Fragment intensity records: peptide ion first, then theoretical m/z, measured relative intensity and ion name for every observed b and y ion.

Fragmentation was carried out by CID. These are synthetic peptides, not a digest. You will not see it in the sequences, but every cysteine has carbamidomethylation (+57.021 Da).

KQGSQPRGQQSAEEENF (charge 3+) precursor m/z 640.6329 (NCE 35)
201.11 1 b4²⁺
257.16 1 b2
265.14 1 b5²⁺
280.13 9 y2
314.18 1 b3
391.72 3 b7²⁺
401.21 1 b4
409.17 3 y3
420.23 1 b8²⁺
484.26 5 b9²⁺
529.27 2 b5
538.21 6 y4
548.29 24 b10²⁺
591.80 13 b11²⁺
626.33 1 b6
627.32 31 b12²⁺
667.26 3 y5
691.84 60 b13²⁺
696.31 3 y12²⁺
738.29 1 y6
756.36 57 b14²⁺
760.34 1 y13²⁺
782.43 1 b7
803.86 1 y14²⁺
820.88 100 b15²⁺
825.33 3 y7
832.37 1 y15²⁺
839.45 1 b8
896.40 2 y16²⁺
953.38 1 y8
967.51 1 b9
1138.46 1 y10
1391.62 1 y12

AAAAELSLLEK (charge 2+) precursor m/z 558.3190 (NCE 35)
214.12 21 b3
276.16 17 y2
285.16 21 b4
295.18 1 y5²⁺
389.24 27 y3
414.20 36 b5
416.24 3 y7²⁺
451.76 2 y8²⁺
487.28 57 y9²⁺
502.32 39 y4
522.80 8 y10²⁺
527.28 63 b6
589.36 100 y5
614.31 21 b7
702.44 92 y6
727.40 14 b8
831.48 95 y7
840.48 24 b9
902.52 53 y8
969.53 25 b10
973.56 66 y9
1044.59 1 y10

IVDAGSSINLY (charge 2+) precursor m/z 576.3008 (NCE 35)
182.08 42 y1
213.16 3 b2
295.17 12 y2
328.19 6 b3
399.22 5 b4
409.21 12 y3
456.25 9 b5
522.29 12 y4
543.28 29 b6
609.32 18 y5
630.31 5 b7
696.36 8 y6
743.39 13 b8
753.38 4 y7
824.41 8 y8
857.44 23 b9
939.44 2 y9
970.52 100 b10
1038.51 3 y10

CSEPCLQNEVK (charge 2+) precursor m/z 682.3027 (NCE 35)
246.18 2 y2
248.07 6 b2
309.17 1 y5²⁺
375.22 2 y3
377.11 26 b3
445.72 1 y7²⁺
474.17 1 b4
489.27 10 y4
494.25 17 y8²⁺
558.77 2 y9²⁺
602.29 1 y10²⁺
617.33 11 y5
634.20 2 b5
730.41 6 y6
747.28 5 b6
875.34 6 b7
890.44 3 y7
987.49 100 y8
989.38 3 b8
1116.54 9 y9
1118.42 4 b9
1203.57 1 y10
1217.49 5 b10

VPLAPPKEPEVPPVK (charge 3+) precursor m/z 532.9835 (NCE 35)
197.13 7 b2
246.18 1 y2
270.18 1 y5²⁺
310.21 5 b3
334.70 1 y6²⁺
343.23 1 y3
352.23 1 b7²⁺
381.25 21 b4
383.23 40 y7²⁺
416.75 7 b8²⁺
440.29 14 y4
447.75 1 y8²⁺
465.28 1 b9²⁺
478.30 2 b5
511.80 1 y9²⁺
539.36 4 y5
560.32 3 y10²⁺
575.36 2 b6
579.33 3 b11²⁺
608.85 100 y11²⁺
627.86 1 b12²⁺
644.37 62 y12²⁺
668.40 2 y6
676.38 2 b13²⁺
700.91 95 y13²⁺
703.45 7 b7
725.92 8 b14²⁺
749.44 29 y14²⁺
765.45 15 y7
832.49 8 b8
894.49 2 y8
1022.59 1 y9
1058.59 1 b10
1119.64 1 y10
1157.66 1 b11
1216.69 1 y11
1254.71 1 b12

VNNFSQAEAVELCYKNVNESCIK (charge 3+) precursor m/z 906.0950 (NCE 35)
254.13 1 y4²⁺
260.20 1 y2
328.16 2 b3
420.23 1 y3
425.21 1 y7²⁺
475.23 5 b4
482.23 1 y8²⁺
507.26 1 y4
546.28 1 y9²⁺
562.26 1 b5
627.81 1 y10²⁺
636.30 1 y5
690.32 2 b6
707.83 4 y11²⁺
750.35 4 y6
761.36 2 b7
764.37 7 y12²⁺
828.89 18 y13²⁺
849.41 1 y7
877.41 1 b15²⁺
878.42 9 y14²⁺
890.40 2 b8
913.94 5 y15²⁺
961.44 1 b9
963.46 4 y8
978.46 25 y16²⁺
1013.98 35 y17²⁺
1040.99 1 b18²⁺
1060.51 1 b10
1078.01 21 y18²⁺
1091.55 1 y9
1105.51 1 b19²⁺
1121.53 100 y19²⁺
1189.55 1 b11
1195.06 37 y20²⁺
1229.04 1 b21²⁺
1252.08 51 y21²⁺
1285.59 1 b22²⁺
1302.63 1 b12
1414.65 1 y11
1462.66 1 b13
1527.73 1 y12
1625.73 1 b14
1656.77 1 y13
1753.82 1 b15
1826.88 1 y15

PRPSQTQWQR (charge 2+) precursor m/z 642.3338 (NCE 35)
254.16 26 b2
303.18 1 y2
334.18 1 b6²⁺
351.21 1 b3
398.21 1 b7²⁺
423.71 1 y6²⁺
438.25 2 b4
489.26 4 y3
491.25 4 b8²⁺
515.76 8 y8²⁺
555.28 5 b9²⁺
566.30 4 b5
593.81 8 y9²⁺
617.32 4 y4
667.35 2 b6
718.36 5 y5
795.41 12 b7
846.42 3 y6
933.45 3 y7
981.49 7 b8
1030.51 100 y8
1109.55 15 b9
1186.61 1 y9

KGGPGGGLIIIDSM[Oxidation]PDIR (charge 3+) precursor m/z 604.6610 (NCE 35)
175.12 3 y1
186.12 1 b2
199.11 3 b5²⁺
202.12 1 y3²⁺
243.15 3 b3
250.65 2 y4²⁺
256.13 1 b7²⁺
288.20 13 y2
324.16 2 y5²⁺
340.20 2 b4
367.68 3 y6²⁺
369.22 5 b9²⁺
397.22 2 b5
403.23 4 y3
425.76 16 b10²⁺
454.24 3 b6
481.73 7 y8²⁺
482.30 41 b11²⁺
500.28 69 y4
511.26 2 b7
538.28 100 y9²⁺
539.82 19 b12²⁺
583.33 55 b13²⁺
594.82 15 y10²⁺
624.35 10 b8
647.32 32 y5
651.36 7 y11²⁺
656.85 42 b14²⁺
679.87 8 y12²⁺
705.38 8 b15²⁺
708.38 7 y13²⁺
734.35 20 y6
737.43 27 b9
762.89 27 b16²⁺
785.42 13 y15²⁺
819.43 22 b17²⁺
842.44 12 y17²⁺
849.38 33 y7
850.51 43 b10
962.46 12 y8
963.60 12 b11
1075.55 2 y9
1078.63 3 b12
1165.66 1 b13
1188.63 1 y10
1312.69 1 b14

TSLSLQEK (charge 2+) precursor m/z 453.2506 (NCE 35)
147.11 1 y1
189.09 25 b2
259.15 1 y4²⁺
276.16 4 y2
302.17 4 b3
359.21 16 y6²⁺
389.20 6 b4
402.73 3 y7²⁺
404.21 7 y3
502.29 2 b5
517.30 12 y4
604.33 62 y5
630.35 2 b6
717.41 100 y6
759.39 2 b7
804.45 5 y7

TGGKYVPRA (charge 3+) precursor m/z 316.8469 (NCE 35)
159.08 4 b2
172.11 11 y3²⁺
216.10 1 b3
221.64 1 y4²⁺
246.16 2 y2
254.13 2 b5²⁺
303.67 30 b6²⁺
343.21 100 y3
344.19 18 b4
352.19 1 b7²⁺
367.22 1 y6²⁺
395.73 16 y7²⁺
424.24 35 y8²⁺
430.24 1 b8²⁺
442.28 1 y4
507.26 5 b5
605.34 1 y5
606.32 3 b6
733.44 1 y6

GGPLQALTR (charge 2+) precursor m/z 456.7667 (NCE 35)
175.12 6 y1
212.10 9 b3
276.17 21 y2
294.68 1 y5²⁺
325.19 18 b4
351.22 1 y6²⁺
389.25 17 y3
399.75 100 y7²⁺
428.26 3 y8²⁺
453.25 1 b5
460.29 2 y4
524.28 9 b6
588.35 46 y5
637.37 15 b7
701.43 6 y6
738.41 6 b8
798.48 1 y7

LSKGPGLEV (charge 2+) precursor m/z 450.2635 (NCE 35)
201.12 30 b2
242.15 1 b5²⁺
247.13 7 y2
270.66 1 b6²⁺
327.20 2 b7²⁺
329.22 5 b3
350.21 1 y7²⁺
360.21 2 y3
386.24 4 b4
391.72 80 b8²⁺
393.72 3 y8²⁺
417.23 1 y4
483.29 1 b5
514.29 6 y5
540.31 3 b6
571.31 17 y6
653.40 26 b7
699.40 100 y7
782.44 28 b8
786.44 45 y8